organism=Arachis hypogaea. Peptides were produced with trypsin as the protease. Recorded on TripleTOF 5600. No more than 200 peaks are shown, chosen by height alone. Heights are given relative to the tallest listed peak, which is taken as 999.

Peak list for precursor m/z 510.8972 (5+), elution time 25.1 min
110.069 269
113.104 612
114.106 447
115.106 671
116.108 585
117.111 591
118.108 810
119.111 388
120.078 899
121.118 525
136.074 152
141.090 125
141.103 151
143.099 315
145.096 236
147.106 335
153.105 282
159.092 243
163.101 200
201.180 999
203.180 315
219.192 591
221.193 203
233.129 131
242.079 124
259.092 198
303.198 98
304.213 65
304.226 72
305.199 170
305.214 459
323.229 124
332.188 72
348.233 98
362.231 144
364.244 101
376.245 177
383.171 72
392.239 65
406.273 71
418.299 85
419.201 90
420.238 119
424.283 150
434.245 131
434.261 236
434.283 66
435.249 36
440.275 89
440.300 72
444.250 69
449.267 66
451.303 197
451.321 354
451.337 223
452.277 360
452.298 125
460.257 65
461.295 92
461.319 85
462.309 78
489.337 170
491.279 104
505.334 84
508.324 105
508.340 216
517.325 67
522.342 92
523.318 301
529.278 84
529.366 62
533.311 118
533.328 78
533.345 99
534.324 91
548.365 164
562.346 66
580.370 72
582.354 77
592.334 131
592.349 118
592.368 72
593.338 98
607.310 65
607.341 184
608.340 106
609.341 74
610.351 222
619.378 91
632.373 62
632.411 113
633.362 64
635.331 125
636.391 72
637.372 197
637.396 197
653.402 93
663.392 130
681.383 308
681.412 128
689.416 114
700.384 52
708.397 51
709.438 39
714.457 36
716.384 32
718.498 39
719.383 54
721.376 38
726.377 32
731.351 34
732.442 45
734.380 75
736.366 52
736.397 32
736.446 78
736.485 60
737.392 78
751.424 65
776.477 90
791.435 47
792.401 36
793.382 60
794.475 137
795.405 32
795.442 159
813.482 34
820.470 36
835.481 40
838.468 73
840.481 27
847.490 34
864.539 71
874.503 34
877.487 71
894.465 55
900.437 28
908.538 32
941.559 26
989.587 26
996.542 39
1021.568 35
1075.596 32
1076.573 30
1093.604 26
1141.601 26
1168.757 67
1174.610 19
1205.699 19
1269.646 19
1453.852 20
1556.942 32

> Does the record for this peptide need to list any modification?
Modified: yes (an iTRAQ 8-plex tag on the N-terminus, an iTRAQ 8-plex tag on K12 and an iTRAQ 8-plex tag on K16).

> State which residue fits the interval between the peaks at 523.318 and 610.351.
The difference is 87.033, which corresponds to serine (S), residue mass 87.032.

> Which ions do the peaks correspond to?
451.321 → y1 +K[+304.2054]
508.340 → y2 +G
637.372 → y3 +E
736.446 → y4 +V
1168.757 → y5 +K[+304.2054]
835.481 → y10(2+)
452.277 → b1 +[+304.2054]-F
523.318 → b2 +A
610.351 → b3 +S
681.383 → b4 +A
794.475 → b5 +I
996.542 → b7 +SD
1269.646 → b10 +SGE
619.378 → y3-H2O
632.411 → y6-H2O(2+)
592.334 → b3-H2O
424.283 → a1
582.354 → a3
305.214 → cleaved tag
113.104 → reporter
114.106 → reporter
115.106 → reporter
116.108 → reporter
117.111 → reporter
118.108 → reporter
119.111 → reporter
121.118 → reporter
593.338 → b3-H2O M+1

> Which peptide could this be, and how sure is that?
[+304.2054]-FASAISDSGEIK[+304.2054]VEGK[+304.2054] (99%)

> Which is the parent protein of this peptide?
D-3-phosphoglycerate dehydrogenase (Ahy_B09g099960, A0A444XV99), residues 488 to 503.

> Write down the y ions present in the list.
y1, y2, y3, y4, y5 and y10.